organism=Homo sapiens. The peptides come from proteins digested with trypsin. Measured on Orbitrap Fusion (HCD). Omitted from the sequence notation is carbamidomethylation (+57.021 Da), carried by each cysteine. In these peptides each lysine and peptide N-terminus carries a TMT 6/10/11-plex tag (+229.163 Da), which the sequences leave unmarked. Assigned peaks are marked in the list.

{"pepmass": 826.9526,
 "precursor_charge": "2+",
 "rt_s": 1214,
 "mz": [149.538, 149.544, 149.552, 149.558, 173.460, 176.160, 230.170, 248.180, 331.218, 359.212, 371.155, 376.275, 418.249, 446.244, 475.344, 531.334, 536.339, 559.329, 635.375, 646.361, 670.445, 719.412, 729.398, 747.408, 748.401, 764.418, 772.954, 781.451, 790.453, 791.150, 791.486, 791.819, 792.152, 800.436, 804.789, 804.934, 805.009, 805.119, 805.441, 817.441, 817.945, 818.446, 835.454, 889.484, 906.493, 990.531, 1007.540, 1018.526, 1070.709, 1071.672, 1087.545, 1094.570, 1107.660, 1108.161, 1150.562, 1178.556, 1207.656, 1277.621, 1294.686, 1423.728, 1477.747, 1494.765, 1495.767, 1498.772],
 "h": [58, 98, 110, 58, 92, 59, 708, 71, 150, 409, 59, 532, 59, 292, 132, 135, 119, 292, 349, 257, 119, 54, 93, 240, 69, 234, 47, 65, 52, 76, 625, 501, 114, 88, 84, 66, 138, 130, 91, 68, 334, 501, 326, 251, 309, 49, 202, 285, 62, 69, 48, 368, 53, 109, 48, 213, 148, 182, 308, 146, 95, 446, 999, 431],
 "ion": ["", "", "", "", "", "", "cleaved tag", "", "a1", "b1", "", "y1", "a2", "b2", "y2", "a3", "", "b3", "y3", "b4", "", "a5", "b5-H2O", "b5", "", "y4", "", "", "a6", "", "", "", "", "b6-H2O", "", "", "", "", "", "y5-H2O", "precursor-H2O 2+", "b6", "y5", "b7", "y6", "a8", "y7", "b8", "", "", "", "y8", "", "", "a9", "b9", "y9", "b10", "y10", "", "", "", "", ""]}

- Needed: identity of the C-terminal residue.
  It is lysine (K).

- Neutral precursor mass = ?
  In daltons, 1651.891, from (m/z − 1.00728) × 2.

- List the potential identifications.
  ESLSTAAECVK [very strong, 99%]